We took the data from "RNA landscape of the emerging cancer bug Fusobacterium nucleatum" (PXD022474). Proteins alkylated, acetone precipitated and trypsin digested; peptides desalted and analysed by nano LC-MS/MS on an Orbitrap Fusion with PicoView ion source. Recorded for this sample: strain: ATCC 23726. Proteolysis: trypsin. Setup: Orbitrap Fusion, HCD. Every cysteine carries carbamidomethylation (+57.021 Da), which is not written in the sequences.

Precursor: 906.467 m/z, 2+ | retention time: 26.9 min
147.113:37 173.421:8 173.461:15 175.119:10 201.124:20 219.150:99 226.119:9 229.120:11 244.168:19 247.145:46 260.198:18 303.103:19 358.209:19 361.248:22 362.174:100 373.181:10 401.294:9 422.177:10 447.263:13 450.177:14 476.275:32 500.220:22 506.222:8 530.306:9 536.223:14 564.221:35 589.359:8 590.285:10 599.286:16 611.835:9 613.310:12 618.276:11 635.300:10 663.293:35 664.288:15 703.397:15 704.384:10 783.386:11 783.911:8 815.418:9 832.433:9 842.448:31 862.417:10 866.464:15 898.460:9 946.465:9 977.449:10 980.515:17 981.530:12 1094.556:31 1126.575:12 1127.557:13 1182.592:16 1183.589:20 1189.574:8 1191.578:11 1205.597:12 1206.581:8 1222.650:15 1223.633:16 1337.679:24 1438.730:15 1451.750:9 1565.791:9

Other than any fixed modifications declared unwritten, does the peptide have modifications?
No modification to report.

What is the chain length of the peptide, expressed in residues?
Peptide length = 15 residues.

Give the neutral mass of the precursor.
Computed: 1810.919 Da. Method: (m/z − 1.00728) × 2.

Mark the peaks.
147.113 = y1 +K | 260.198 = y2 +I | 361.248 = y3 +T | 476.275 = y4 +D | 589.359 = y5 +I | 703.397 = y6 +N | 866.464 = y7 +Y | 980.515 = y8 +N | 1094.556 = y9 +N | 1222.650 = y10 +K | 611.835 = y10^2+ | 1337.679 = y11 +D | 1565.791 = y13 +DI | 247.145 = b2 +FV | 362.174 = b3 +D | 590.285 = b5 +ID | 832.433 = b7 +KN | 946.465 = b8 +N | 219.150 = a2 | 201.124 = DI-CO internal | 229.120 = DI internal

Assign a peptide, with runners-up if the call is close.
#1 FVDIDKNNYNIDTIK (99%)

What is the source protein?
UDP-4-keto-6-deoxy-N-acetylglucosamine 4-aminotransferase (pseC, D5RFF7), residues 98 to 112.

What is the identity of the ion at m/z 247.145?
The annotation at m/z 247.145 is b2, which stands for the first 2 residues (FV), charge 1+.

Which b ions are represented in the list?
b2, b3, b5, b7 and b8.